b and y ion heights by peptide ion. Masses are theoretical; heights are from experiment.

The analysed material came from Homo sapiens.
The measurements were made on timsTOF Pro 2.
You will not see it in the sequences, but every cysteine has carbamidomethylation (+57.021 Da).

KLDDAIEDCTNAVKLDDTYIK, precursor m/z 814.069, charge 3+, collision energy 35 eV
[1100.0098, 999] (y19++)
[828.4009, 554] (y14++)
[958.9489, 516] (b17++)
[472.2402, 503] (b4+)
[524.3079, 458] (y4+)
[543.2773, 458] (b5+)
[995.5408, 458] (y8+)
[1147.5465, 400] (b20++)
[498.2740, 342] (y8++)
[770.8875, 335] (y13++)
[583.3268, 316] (y10++)
[639.3348, 155] (y5+)
[901.4355, 148] (b16++)
[1091.0044, 122] (b19++)

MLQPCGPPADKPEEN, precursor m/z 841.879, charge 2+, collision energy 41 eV
[1310.5681, 999] (y12+)
[373.1904, 852] (b3+)
[1421.6552, 573] (b13+)
[1213.5154, 436] (y11+)
[616.2937, 397] (y5+)
[1053.4847, 387] (y10+)
[1067.4648, 343] (b10+)
[630.2738, 338] (b5+)
[731.3206, 323] (y6+)
[1195.5598, 318] (b11+)
[245.1318, 313] (b2+)
[488.1987, 289] (y4+)
[996.4633, 284] (y9+)
[391.1460, 279] (y3+)
[784.3480, 269] (b7+)
[687.2953, 260] (b6+)
[470.2432, 250] (b4+)
[952.4379, 230] (b9+)
[802.3577, 206] (y7+)
[881.4008, 186] (b8+)
[899.4105, 181] (y8+)

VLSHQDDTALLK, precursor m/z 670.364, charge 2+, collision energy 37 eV
[903.4782, 999] (y8+)
[300.1918, 792] (b3+)
[660.3926, 723] (y6+)
[444.3181, 706] (y4+)
[1080.5320, 706] (b10+)
[795.3632, 560] (b7+)
[1127.5691, 482] (y10+)
[775.4196, 474] (y7+)
[896.4108, 474] (b8+)
[373.2809, 422] (y3+)
[1040.5371, 405] (y9+)
[1193.6161, 388] (b11+)
[437.2507, 379] (b4+)
[967.4479, 224] (b9+)
[545.3657, 198] (y5+)

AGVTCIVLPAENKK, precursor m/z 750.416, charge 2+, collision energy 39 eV
[686.3832, 999] (y6+)
[489.2126, 760] (b5+)
[329.1819, 640] (b4+)
[1011.6197, 514] (y9+)
[1171.6504, 401] (y10+)
[911.5019, 373] (b9+)
[701.3651, 281] (b7+)
[518.2933, 218] (y4+)
[898.5356, 183] (y8+)
[602.2966, 148] (b6+)
[814.4492, 77] (b8+)
[799.4672, 70] (y7+)

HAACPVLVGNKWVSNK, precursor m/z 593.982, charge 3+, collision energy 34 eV
[466.7511, 999] (y8++)
[932.4948, 961] (y8+)
[424.7260, 787] (b8++)
[749.3763, 757] (b7+)
[670.8879, 674] (y12++)
[905.4662, 659] (b9+)
[786.4218, 643] (y14++)
[348.1877, 613] (y3+)
[1031.5632, 613] (y9+)
[636.2922, 598] (b6+)
[318.6497, 575] (b6++)
[761.4304, 575] (y6+)
[633.3355, 500] (y5+)
[622.3615, 462] (y11++)
[848.4447, 462] (b8+)
[1019.5091, 454] (b10+)
[440.1711, 394] (b4+)
[447.2562, 371] (y4+)
[1340.7686, 303] (y12+)
[1144.6473, 280] (y10+)

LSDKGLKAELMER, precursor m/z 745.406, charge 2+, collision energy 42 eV
[677.3287, 999] (y5+)
[748.3658, 780] (y6+)
[1046.5663, 770] (y9+)
[1289.6882, 749] (y11+)
[876.4608, 739] (y7+)
[813.4828, 552] (b8+)
[1174.6613, 552] (y10+)
[614.3508, 385] (b6+)
[989.5448, 208] (y8+)

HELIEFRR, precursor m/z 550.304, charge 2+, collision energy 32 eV
[962.5418, 999] (y7+)
[769.3879, 664] (b6+)
[833.4992, 569] (y6+)
[720.4152, 468] (y5+)
[478.2885, 455] (y3+)
[331.2201, 417] (y2+)
[925.4890, 392] (b7+)
[267.1088, 348] (b2+)
[493.2769, 348] (b4+)
[622.3195, 329] (b5+)
[380.1928, 316] (b3+)
[607.3311, 190] (y4+)

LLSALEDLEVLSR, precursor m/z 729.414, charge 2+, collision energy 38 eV
[831.4570, 999] (y7+)
[960.4996, 907] (y8+)
[627.3712, 891] (b6+)
[1231.6528, 891] (y11+)
[474.3035, 782] (y4+)
[227.1754, 666] (b2+)
[385.2445, 658] (b4+)
[314.2074, 624] (b3+)
[984.5248, 608] (b9+)
[1144.6208, 549] (y10+)
[1344.7369, 500] (y12+)
[603.3461, 483] (y5+)
[742.3981, 475] (b7+)
[1083.5933, 391] (b10+)
[1196.6772, 366] (b11+)
[716.4301, 300] (y6+)
[1073.5837, 300] (y9+)
[498.3286, 275] (b5+)

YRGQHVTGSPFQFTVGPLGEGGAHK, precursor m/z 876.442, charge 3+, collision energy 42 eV
[642.3107, 999] (b5+)
[881.9366, 976] (b16++)
[993.5076, 899] (y20++)
[1062.0371, 899] (y21++)
[635.3329, 784] (y13++)
[699.3622, 738] (y14++)
[803.8917, 722] (b14++)
[679.8336, 684] (b12++)
[893.4496, 676] (y18++)
[421.7170, 669] (b7++)
[943.9734, 661] (y19++)
[922.4741, 622] (y10+)
[655.3158, 592] (y7+)
[986.4803, 569] (b9+)
[1122.5902, 561] (y12+)
[469.2518, 530] (y5+)
[987.0051, 522] (b18++)
[1230.6014, 500] (b11+)
[865.4526, 369] (y9+)
[741.3791, 361] (b6+)
[1021.5425, 315] (y11+)
[1358.6600, 269] (b12+)
[1269.6586, 238] (y13+)
[1397.7172, 192] (y14+)
[598.2944, 177] (y6+)
[853.4259, 85] (b15++)
[615.8044, 69] (b11++)

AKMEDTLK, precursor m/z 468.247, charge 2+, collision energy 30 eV
[476.2715, 999] (y4+)
[361.2445, 558] (y3+)
[605.3141, 496] (y5+)
[331.1798, 405] (b3+)
[864.4495, 398] (y7+)
[575.2494, 343] (b5+)
[736.3546, 153] (y6+)
[789.3811, 129] (b7+)

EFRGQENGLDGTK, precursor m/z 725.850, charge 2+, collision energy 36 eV
[305.1819, 999] (y3+)
[618.2994, 991] (b5+)
[1018.4800, 567] (y10+)
[1146.5175, 456] (b10+)
[1031.4905, 400] (b9+)
[918.4064, 392] (b8+)
[861.3849, 176] (b7+)
[961.4585, 176] (y9+)
[833.4000, 160] (y8+)
[1203.5389, 72] (b11+)

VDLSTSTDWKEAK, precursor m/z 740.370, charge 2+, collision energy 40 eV
[661.3668, 999] (y5+)
[475.2875, 919] (y4+)
[877.4414, 875] (y7+)
[964.4734, 804] (y8+)
[819.3730, 796] (b8+)
[603.2985, 760] (b6+)
[1152.5531, 699] (y10+)
[516.2664, 645] (b5+)
[1065.5211, 592] (y9+)
[415.2187, 583] (b4+)
[1380.6642, 557] (y12+)
[1133.5474, 504] (b10+)
[1262.5900, 486] (b11+)
[1265.6372, 433] (y11+)
[776.3937, 424] (y6+)
[1005.4524, 371] (b9+)

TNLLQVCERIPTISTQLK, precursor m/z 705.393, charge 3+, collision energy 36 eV
[893.4982, 999] (y15++)
[836.9562, 741] (y14++)
[329.1819, 656] (b3+)
[643.3774, 585] (y11++)
[723.3927, 560] (y12++)
[950.0402, 525] (y16++)
[863.9614, 500] (b15++)
[216.0979, 484] (b2+)
[557.7873, 484] (b9++)
[614.3293, 484] (b10++)
[772.9269, 444] (y13++)
[887.5197, 434] (y8+)
[260.1969, 404] (y2+)
[444.2635, 394] (y8++)
[1000.6037, 394] (y9+)
[669.3930, 368] (b6+)
[1007.0617, 368] (y17++)
[790.4669, 343] (y7+)
[570.3246, 298] (b5+)
[489.3031, 293] (y4+)
[576.3351, 252] (y5+)
[442.2660, 182] (b4+)
[1227.6514, 101] (b10+)
[1544.8464, 61] (y13+)